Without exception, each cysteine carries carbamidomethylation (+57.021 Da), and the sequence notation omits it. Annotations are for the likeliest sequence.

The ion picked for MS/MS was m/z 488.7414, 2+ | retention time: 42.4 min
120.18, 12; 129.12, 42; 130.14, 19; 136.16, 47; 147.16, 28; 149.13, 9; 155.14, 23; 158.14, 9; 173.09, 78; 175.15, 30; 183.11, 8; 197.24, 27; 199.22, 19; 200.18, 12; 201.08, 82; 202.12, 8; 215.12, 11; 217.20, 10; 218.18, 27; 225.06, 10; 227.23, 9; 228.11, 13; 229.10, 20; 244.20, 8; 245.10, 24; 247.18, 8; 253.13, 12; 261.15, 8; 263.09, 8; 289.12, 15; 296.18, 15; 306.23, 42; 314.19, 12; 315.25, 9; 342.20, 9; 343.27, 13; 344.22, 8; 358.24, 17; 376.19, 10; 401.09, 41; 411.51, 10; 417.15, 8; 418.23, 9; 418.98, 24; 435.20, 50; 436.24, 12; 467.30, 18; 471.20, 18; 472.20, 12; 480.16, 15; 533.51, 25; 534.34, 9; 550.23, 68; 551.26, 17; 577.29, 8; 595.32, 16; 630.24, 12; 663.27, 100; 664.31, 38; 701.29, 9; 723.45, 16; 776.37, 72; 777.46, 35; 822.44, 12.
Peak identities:
  175.15 y1
  306.23 y2
  435.20 y3
  550.23 y4
  663.27 y5
  776.37 y6
  201.08 b2
  314.19 b3
  289.12 y2-NH3
  417.15 y3-H2O
  183.11 b2-H2O
  296.18 b3-H2O
  173.09 a2
  436.24 y3 iso1
  551.26 y4 iso1
  664.31 y5 iso1
  777.46 y6 iso1
Leading candidate: AEILDEMR
Probability: 99%
Mods: none
Chemical formula: C40H69N11O15S
Calculated mass: 975.4695 Da
Mass error: -1.3 ppm
Intensity explained: 48%
Bonds covered: 6 of 7
Organism: Homo sapiens
Residues whose order the peaks leave open: A1-E2

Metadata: The sample was sourced from Homo sapiens. Sample details: run type: fraction series; strain: HCCLM3; material: cultured cells; health: hepatocellular carcinoma; medium: DMEM with 10% fetal bovine serum; extract: whole-cell lysate tryptic peptides, high-pH reversed-phase fractionated; fraction: 1. Protease: trypsin. For these measurements the instrument was Q Exactive HF and fragmentation was done by HCD. Expect fragment mass errors of up to 0.5 m/z.